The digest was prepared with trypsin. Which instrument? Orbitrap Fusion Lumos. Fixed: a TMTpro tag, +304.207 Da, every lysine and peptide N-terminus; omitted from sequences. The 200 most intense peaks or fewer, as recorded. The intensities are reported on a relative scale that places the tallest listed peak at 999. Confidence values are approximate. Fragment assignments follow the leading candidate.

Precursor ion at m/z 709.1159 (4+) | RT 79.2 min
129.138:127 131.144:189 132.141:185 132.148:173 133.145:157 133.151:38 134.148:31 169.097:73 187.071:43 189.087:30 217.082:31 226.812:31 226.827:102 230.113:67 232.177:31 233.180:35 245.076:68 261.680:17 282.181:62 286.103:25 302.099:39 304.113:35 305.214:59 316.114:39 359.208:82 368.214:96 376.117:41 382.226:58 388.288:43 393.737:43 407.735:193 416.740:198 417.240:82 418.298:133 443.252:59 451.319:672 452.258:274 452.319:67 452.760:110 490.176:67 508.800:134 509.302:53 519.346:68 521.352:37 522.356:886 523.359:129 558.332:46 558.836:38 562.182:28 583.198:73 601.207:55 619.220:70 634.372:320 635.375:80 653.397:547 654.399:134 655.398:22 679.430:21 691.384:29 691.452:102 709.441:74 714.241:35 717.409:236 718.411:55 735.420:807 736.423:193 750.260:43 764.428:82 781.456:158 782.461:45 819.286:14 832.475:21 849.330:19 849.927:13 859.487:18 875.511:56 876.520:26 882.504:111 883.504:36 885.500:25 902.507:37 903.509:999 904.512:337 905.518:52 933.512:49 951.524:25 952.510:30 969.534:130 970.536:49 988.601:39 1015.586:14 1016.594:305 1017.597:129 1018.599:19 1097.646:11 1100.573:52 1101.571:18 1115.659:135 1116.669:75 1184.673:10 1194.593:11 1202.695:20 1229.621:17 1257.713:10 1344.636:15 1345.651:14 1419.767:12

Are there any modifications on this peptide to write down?
The answer is no.

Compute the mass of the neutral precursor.
The expression (m/z − 1.00728) × 4 evaluates to 2832.434 Da.

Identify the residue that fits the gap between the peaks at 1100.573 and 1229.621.
Observed 129.048, residue mass 129.043, matched to glutamate (E).

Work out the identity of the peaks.
y1+ +K at 451.319; y2+ +A at 522.356; y2++ at 261.680; y3+ +M at 653.397; y4+ +Q at 781.456; y5+ +T at 882.504; y6+ +S at 969.534; y7+ +M at 1100.573; y8+ +E at 1229.621; y9+ +D at 1344.636; b1+ +L at 418.298; b2+ +T at 519.346; b3+ +D at 634.372; b4+ +T at 735.420; b5+ +P at 832.475; b6+ +A at 903.509; b7+ +I at 1016.594; b8+ +V at 1115.659; b9+ +S at 1202.695; y4-NH3+ at 764.428; y6-H2O+ at 951.524; y6-NH3+ at 952.510; b4-H2O+ at 717.409; b6-H2O+ at 885.500; b8-H2O+ at 1097.646; b9-H2O+ at 1184.673; a6+ at 875.511; a7+ at 988.601; int. PA at 169.097; int. DA at 187.071; int. ST at 189.087; int. TD at 217.082; int. TQ at 230.113; int. DE at 245.076; int. PAI at 282.181; int. STD-H2O at 286.103; int. DAD at 302.099; int. STD at 304.113; int. ADE at 316.114; int. DEM at 376.117; cleaved tag at 305.214; reporter at 129.138; reporter at 131.144; reporter at 132.141; reporter at 132.148; reporter at 133.145; reporter at 133.151; reporter at 134.148; y1+ isotope at 452.319; y2+ isotope at 523.359; b3+ isotope at 635.375; y3+ isotope at 654.399; y3+ 2nd isotope at 655.398; b4-H2O+ isotope at 718.411; b4+ isotope at 736.423; y4+ isotope at 782.461; a6+ isotope at 876.520; y5+ isotope at 883.504; b6+ isotope at 904.512; b6+ 2nd isotope at 905.518; y6+ isotope at 970.536; b7+ isotope at 1017.597; b7+ 2nd isotope at 1018.599; y7+ isotope at 1101.571; b8+ isotope at 1116.669; y9+ isotope at 1345.651

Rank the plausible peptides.
LTDTPAIVSTDADEMSTQMAK - almost certain

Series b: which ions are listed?
b1, b2, b3, b4, b5, b6, b7, b8 and b9.

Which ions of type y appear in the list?
y1, y2, y3, y4, y5, y6, y7, y8 and y9.